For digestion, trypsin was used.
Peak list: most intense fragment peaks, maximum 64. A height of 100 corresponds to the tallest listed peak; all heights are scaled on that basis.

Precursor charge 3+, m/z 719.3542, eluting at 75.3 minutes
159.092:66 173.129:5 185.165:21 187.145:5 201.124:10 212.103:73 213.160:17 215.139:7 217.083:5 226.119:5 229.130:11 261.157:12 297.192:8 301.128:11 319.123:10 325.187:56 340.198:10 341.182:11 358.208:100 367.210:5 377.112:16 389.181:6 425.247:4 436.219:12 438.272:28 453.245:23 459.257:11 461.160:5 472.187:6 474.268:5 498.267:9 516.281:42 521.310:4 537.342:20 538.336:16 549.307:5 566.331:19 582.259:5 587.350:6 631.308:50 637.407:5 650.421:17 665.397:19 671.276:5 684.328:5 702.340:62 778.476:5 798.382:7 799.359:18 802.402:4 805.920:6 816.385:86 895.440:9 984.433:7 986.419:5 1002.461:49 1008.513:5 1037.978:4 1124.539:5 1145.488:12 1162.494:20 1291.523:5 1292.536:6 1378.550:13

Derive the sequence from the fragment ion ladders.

Precursor neutral mass is 2155.041 Da (m/z 719.3542, charge state 3+).

We read the y series from the C-terminus, starting from water plus a proton (19.018):
y2 261.157: +242.139 = possibly E + L/I, or K + N
y3 358.208: +97.051 = P
y4 459.257: +101.049 = T
y5 516.281: +57.024 = G
y6 631.308: +115.027 = D
y7 702.340: +71.032 = A
y8 816.385: +114.045 = N
y9 1002.461: +186.076 = W
y10 1162.494: +160.033 = C(+57.02)
y11 1291.523: +129.029 = E
y12 1378.550: +87.027 = S
The last y ion falls 777.50 short of MH+, which corresponds to a gap that this step does not resolve

Starting from a proton (1.007), the b series reads from the N-terminus:
b ion 226.119: +225.112 = possibly P + Q
b ion 453.245: +227.126 = possibly A + R, or L/I + N, or Q + V
b ion 566.331: +113.086 = L/I
b ion 665.397: +99.066 = V
b ion 778.476: +113.079 = L/I

Sequence with mass gaps: <225.112><227.126>LVLSEC(cam)WNADGTP<242.139>. L stands for leucine or isoleucine, which have the same mass.

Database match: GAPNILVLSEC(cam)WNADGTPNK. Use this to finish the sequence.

225.112 Da is GAP, whose residues add up to 225.111.
227.126 Da is NI, whose residues add up to 227.127.
242.139 Da is NK, whose residues add up to 242.138.
Total: 2155.037 Da calculated, 2155.041 Da from the precursor.

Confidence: near certain
Explained peaks:
| m/z | ion |
|---|---|
| 159.09 | immonium W |
| 173.13 | int LS-CO |
| 185.17 | int LV-CO |
| 201.12 | int LS |
| 212.10 | int PN |
| 213.16 | int LV |
| 217.08 | int SE |
| 226.12 | b3 |
| 261.16 | y2 |
| 301.13 | int WN |
| 325.19 | int PNI |
| 340.20 | y3-H2O |
| 341.18 | y3-NH3 |
| 358.21 | y3 |
| 377.11 | int SEC(cam) |
| 425.25 | a5 |
| 436.22 | b5-NH3 |
| 438.27 | int PNIL |
| 453.25 | b5 |
| 459.26 | y4 |
| 461.16 | int C(cam)WN |
| 498.27 | y5-H2O |
| 516.28 | y5 |
| 537.34 | int PNILV |
| 538.34 | a6 |
| 549.31 | b6-NH3 |
| 566.33 | b6 |
| 631.31 | y6 |
| 637.41 | a7 |
| 650.42 | int PNILVL |
| 665.40 | b7 |
| 684.33 | y7-H2O |
| 702.34 | y7 |
| 778.48 | b8 |
| 798.38 | y8-H2O |
| 799.36 | y8-NH3 |
| 816.39 | y8 |
| 1002.46 | y9 |
| 1162.49 | y10 |
| 1291.52 | y11 |
| 1292.54 | y11 13C |
| 1378.55 | y12 |